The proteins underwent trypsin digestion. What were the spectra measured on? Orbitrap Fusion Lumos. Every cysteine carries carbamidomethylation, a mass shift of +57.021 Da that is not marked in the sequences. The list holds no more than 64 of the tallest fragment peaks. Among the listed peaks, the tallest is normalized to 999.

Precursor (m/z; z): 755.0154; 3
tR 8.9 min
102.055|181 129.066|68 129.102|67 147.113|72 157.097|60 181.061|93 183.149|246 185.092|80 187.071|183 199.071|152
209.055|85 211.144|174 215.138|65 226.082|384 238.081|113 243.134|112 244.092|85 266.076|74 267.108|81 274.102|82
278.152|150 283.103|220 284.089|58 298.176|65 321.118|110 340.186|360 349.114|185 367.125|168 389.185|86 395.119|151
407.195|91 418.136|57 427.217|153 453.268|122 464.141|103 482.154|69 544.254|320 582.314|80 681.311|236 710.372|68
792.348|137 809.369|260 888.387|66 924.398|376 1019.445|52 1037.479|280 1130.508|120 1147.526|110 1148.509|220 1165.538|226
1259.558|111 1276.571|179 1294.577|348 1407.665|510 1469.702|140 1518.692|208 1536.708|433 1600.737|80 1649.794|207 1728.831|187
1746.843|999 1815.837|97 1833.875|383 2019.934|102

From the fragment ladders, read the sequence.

The precursor m/z of 755.0154 at charge 3+ translates to a neutral mass of 2262.024 Da.

Beginning at water plus a proton (19.018), read the y ions from the C-terminus:
y1 147.113: +128.095 = K
y2 278.152: +131.039 = M
y3 407.195: +129.043 = E
y4 544.254: +137.059 = H
y5 681.311: +137.057 = H
y6 809.369: +128.058 = Q
y7 924.398: +115.029 = D
y8 1037.479: +113.081 = L/I
y9 1165.538: +128.059 = Q
y10 1294.577: +129.039 = E
y11 1407.665: +113.088 = L/I
y12 1536.708: +129.043 = E
y13 1649.794: +113.086 = L/I
y14 1746.843: +97.049 = P
y15 1833.875: +87.032 = S
y17 2019.934: +186.059 = a gap that may be A + D, or E + G (this step gives no order)
Between the last y ion and the whole peptide (MH+): 243.10 = a gap that may be D + Q, or E + N, or G + W (this step gives no order)

That gives <243.10><186.059>SPLELEQLDQHHEMK; these steps do not settle the rest. Mass does not tell L from I, so L stands for either.

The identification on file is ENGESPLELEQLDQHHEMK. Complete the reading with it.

243.10 = EN (calculated 243.086)
186.059 = GE (calculated 186.064)
Whole peptide: calculated 2262.022 Da, measured 2262.024.

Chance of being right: 99%
Marked peaks:
a_1	102.055
y_1-H2O	129.102
y_1	147.113
internal SP-CO	157.097
internal PL-CO	183.149
internal SP	185.092
internal GE	187.071
internal PL	211.144
internal LE-CO	215.138
b_2-H2O	226.082
internal LE	243.134
b_2	244.092
internal HE	267.108
internal GES	274.102
y_2	278.152
b_3-H2O	283.103
b_3-NH3	284.089
internal SPL	298.176
internal PLE	340.186
y_3-H2O	389.185
y_3	407.195
internal ESPL	427.217
internal PLEL	453.268
y_4	544.254
internal PLELE	582.314
y_5	681.311
internal PLELEQ	710.372
y_6-NH3	792.348
y_6	809.369
y_7	924.398
y_8	1037.479
y_9-H2O	1147.526
y_9-NH3	1148.509
y_9	1165.538
y_10-H2O	1276.571
y_10	1294.577
y_11	1407.665
y_12-H2O	1518.692
y_12	1536.708
y_13	1649.794
y_14-H2O	1728.831
y_14	1746.843
y_15	1833.875
y_17	2019.934